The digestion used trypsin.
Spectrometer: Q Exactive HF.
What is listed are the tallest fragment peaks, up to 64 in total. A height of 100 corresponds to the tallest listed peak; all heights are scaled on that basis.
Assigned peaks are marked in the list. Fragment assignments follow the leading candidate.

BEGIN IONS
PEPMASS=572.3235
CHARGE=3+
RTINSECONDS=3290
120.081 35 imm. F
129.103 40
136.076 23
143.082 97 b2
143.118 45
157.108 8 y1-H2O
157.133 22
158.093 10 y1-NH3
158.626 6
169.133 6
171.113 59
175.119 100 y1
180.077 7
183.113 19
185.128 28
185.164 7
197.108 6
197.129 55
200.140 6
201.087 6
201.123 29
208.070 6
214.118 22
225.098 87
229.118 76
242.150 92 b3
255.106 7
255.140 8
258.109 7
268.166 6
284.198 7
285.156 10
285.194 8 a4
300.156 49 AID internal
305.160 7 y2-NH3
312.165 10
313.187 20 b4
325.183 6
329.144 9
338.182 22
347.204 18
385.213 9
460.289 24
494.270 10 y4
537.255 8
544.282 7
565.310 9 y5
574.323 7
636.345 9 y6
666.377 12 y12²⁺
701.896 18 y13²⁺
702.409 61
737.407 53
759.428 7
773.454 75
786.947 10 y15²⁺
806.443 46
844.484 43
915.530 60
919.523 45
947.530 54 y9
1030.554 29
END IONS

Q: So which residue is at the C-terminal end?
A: Arginine [R].

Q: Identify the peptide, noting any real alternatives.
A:
#1 AAVAAIDRPLTAATAFR - 0.99

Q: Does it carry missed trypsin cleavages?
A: None were missed.

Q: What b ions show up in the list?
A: b2, b3 and b4.

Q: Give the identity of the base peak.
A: mz=175.119; ion=y1; description=the last residue (R), charge 1+